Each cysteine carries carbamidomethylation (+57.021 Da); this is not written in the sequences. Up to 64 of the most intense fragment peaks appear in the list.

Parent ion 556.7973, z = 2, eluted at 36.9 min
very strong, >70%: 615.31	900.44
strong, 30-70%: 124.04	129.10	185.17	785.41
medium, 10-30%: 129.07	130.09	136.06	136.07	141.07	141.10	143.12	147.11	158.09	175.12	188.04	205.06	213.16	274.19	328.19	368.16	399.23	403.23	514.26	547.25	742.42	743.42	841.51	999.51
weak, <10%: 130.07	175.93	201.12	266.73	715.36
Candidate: IVDAVTHAMR
Match confidence: secure, 99%
Modifications: none
Precursor mass error: -0.7 ppm
Intensity explained: 53%
Bond coverage: 7 of 9
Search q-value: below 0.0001
Protein: Methionine aminotransferase, PLP-dependent (ybdL, Q1LPR4)
Residues: 52-61
Precursor neutral mass: 1111.580 Da
Annotation: y1 +R (175.12), y4 +HAM (514.26), y5 +T (615.31), y7 +AV (785.41), y8 +D (900.44), y9 +V (999.51), b2 +IV (213.16), b3 +D (328.19), b4 +A (399.23), y1-NH3 (158.09), a2 (185.17), int(VT) (201.12)

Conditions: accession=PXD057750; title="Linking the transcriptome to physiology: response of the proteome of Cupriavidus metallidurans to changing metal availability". Source organism: Cupriavidus metallidurans CH34. Sample details: medium: Tris-buffered mineral salt medium with sodium gluconate. Peptides were generated by digestion with trypsin. MS instrument: Orbitrap Exploris 480 | fragmentation: HCD.